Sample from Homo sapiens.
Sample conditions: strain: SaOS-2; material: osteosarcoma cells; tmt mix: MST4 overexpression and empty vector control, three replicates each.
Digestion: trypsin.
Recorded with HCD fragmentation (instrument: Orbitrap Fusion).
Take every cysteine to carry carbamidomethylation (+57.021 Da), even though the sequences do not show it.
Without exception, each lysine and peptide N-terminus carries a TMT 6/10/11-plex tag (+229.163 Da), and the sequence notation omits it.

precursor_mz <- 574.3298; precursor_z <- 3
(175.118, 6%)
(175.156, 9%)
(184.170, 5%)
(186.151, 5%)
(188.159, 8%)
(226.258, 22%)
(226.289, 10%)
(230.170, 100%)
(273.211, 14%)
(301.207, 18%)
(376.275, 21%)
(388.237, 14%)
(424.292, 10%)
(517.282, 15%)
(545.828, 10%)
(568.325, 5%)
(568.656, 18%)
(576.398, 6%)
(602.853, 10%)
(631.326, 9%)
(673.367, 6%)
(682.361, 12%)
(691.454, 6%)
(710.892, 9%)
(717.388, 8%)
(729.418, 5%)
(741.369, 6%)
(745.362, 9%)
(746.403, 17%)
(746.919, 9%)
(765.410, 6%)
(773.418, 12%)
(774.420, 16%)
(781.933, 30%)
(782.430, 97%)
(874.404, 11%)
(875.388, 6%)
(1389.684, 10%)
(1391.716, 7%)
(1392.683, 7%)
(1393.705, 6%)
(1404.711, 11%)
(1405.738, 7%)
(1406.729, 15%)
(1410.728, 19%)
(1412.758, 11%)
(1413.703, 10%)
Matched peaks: 230.170: tag ion, 376.275: y1, 568.656: prec-17^3, 301.207: b1, 517.282: b3, 388.237: b2, 273.211: a1, 874.404: b6, 424.292: y3^2, 545.828: y5^2, 602.853: y6^2, 745.362: b5, 710.892: y8^2, 631.326: b4, 673.367: b8^2, 568.325: prec-18^3
Proposed peptide: ASENNENKK - secure
Modified residues: only the fixed ones
Elemental formula: C64[13C]12H128N17[15N]3O24
Precursor error: -2.8 ppm
Bond coverage: 7 of 8
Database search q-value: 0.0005
Protein match: Protein PRRC2C (PRRC2C, Q9Y520)
Location: 357-365
Neutral mass: 1719.968 Da
Residues whose order the peaks leave open: N7-K8